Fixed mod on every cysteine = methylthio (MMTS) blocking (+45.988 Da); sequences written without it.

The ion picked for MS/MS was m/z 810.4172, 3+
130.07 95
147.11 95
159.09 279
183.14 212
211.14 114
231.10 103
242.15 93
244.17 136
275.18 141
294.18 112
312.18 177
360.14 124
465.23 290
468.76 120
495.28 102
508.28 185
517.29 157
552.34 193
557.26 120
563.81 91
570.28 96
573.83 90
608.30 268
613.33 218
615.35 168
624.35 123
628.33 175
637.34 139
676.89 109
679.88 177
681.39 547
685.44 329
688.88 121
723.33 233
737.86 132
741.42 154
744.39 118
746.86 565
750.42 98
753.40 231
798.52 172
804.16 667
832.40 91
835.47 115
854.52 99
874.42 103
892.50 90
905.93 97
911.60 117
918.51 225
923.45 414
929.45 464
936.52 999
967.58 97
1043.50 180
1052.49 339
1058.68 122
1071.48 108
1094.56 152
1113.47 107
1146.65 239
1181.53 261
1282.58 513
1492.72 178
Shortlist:
#1 RQIFKEWGVEINPGSMDVPAR (confidence 60%)
Matched peaks:
929.45	y9
465.23	y9^2
159.09	W immonium
1043.50	y10
628.33	b10-H2O^2
637.34	b10^2
570.28	y11-NH3^2
832.40	y8
563.81	b9-H2O^2

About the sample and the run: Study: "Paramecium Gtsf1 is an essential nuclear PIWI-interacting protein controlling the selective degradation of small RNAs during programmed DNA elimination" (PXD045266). Sampled organism(s): Paramecium triaurelia. Sample conditions: strain: 51; material: whole cells; time: about 1.5 h before onset of autogamy; extract: anti-FLAG immunoprecipitation. Proteolysis: trypsin. MS used: LTQ Orbitrap Elite.